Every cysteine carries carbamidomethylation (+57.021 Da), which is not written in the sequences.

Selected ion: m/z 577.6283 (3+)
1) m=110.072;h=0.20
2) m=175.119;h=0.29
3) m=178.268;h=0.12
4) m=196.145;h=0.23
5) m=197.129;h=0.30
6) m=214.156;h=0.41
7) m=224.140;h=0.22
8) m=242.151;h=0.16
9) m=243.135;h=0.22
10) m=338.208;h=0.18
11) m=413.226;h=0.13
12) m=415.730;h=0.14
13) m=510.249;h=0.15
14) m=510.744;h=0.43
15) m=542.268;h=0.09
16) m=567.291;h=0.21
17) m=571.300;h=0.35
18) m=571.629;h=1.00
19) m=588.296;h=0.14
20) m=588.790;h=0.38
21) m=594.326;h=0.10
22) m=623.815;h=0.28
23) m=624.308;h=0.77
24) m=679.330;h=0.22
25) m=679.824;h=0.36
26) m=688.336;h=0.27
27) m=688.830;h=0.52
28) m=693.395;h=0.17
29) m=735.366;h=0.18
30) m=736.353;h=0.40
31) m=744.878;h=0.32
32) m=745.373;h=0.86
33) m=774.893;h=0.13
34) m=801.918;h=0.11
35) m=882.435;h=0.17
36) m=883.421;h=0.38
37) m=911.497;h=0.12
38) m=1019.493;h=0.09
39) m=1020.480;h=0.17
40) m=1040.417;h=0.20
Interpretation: QLLEAGVHFGHQ(deam)THR
Estimated confidence: firm
PTMs: deamidation on Q12
Calculated monoisotopic mass: 1729.8649 Da
Error: -1.0 ppm
Intensity explained: 71%
Precursor neutral mass: 1729.863 Da
Order taken from the database: G6-V7, T13-H14
Interpreted peaks:
mz,ion
110.072,H immonium
175.119,y1
214.156,a2
224.140,b2-H2O
242.151,b2
243.135,int. LE
338.208,b3-NH3
413.226,y3
415.730,b8-H2O++
510.744,y8++
542.268,y4
571.629,precursor-H2O+++
588.790,y10++
594.326,b6-H2O
624.308,y11++
679.330,y5
679.824,y12-H2O++
688.830,y12++
693.395,b7-H2O
736.353,y6
745.373,y13++
801.918,y14++
883.421,y7
1020.480,y8

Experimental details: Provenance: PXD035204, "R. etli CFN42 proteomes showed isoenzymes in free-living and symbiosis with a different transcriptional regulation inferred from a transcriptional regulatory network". Derived from Rhizobium etli CFN 42. Experimental condition: strain: CFN42; material: free-living cells; setting: free-living culture; time: 6 h growth; medium: minimal medium with ammonium chloride and succinate. Digestion protease: trypsin. How were the spectra acquired? On LTQ, using HCD.